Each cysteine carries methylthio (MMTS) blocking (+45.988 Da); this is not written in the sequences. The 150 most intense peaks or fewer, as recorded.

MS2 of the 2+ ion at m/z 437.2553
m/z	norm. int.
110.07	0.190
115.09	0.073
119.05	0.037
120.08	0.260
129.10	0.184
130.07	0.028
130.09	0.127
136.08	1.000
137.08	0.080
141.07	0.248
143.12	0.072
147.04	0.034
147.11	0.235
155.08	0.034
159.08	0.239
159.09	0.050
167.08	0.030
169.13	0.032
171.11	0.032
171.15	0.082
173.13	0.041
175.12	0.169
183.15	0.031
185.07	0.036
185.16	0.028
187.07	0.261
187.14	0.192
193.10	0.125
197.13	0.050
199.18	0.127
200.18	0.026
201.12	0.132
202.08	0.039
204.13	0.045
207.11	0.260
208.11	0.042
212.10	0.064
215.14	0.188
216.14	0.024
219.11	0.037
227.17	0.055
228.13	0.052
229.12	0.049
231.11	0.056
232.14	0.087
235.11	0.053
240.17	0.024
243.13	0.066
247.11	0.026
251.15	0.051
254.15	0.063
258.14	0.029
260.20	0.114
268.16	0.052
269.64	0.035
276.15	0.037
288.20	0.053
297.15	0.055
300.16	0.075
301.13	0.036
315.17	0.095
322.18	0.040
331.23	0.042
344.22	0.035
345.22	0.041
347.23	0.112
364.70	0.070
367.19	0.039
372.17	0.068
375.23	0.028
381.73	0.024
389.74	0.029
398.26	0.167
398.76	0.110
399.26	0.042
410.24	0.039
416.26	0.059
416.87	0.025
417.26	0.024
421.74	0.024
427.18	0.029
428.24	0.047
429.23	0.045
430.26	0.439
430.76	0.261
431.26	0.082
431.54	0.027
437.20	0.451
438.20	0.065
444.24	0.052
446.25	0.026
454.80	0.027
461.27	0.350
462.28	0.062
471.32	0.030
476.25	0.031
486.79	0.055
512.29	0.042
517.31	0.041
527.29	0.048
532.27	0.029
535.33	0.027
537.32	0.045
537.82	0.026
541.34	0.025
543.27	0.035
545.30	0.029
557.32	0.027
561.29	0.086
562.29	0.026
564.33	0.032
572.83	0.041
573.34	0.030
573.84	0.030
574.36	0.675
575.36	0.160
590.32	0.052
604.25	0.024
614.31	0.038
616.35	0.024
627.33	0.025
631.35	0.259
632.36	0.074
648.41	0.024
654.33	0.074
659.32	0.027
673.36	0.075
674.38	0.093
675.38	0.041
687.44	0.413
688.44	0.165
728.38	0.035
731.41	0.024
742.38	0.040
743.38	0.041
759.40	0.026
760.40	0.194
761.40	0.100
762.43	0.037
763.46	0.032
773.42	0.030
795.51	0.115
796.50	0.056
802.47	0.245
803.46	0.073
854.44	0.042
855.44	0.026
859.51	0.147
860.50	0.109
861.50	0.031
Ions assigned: 147.11 (y1 +K) | 260.20 (y2 +L) | 347.23 (y3 +S) | 461.27 (y4 +N) | 574.36 (y5 +I) | 687.44 (y6 +I) | 344.22 (y6²⁺) | 802.47 (y7 +D) | 187.07 (b2 +AD) | 300.16 (b3 +I) | 614.31 (b6 +INS) | 129.10 (y1-H2O) | 130.09 (y1-NH3) | 444.24 (y4-NH3) | 159.08 (a2) | 297.15 (internal INS-H2O) | 315.17 (internal INS) | 462.28 (y4+i) | 575.36 (y5+i) | 688.44 (y6+i) | 803.46 (y7+i)
Possible identities:
1) ADIINSLK | firm, 99%
PTMs: none | Calculated monoisotopic mass: 872.4967 Da | Matched intensity: 28% | Bonds covered: 7 of 7 | Protein: Damage-control phosphatase ARMT1 (Armt1, Q6AYT5) | Taxon: Rattus norvegicus

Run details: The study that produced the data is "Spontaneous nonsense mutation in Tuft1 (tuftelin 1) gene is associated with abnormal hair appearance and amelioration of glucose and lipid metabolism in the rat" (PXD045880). In terms of species, the sample is from Rattus norvegicus. Recorded for this sample: strain: BXH6 recombinant inbred; material: liver; genotype: wild type. Proteolysis was carried out with trypsin. These are HCD spectra acquired on Orbitrap Exploris 480.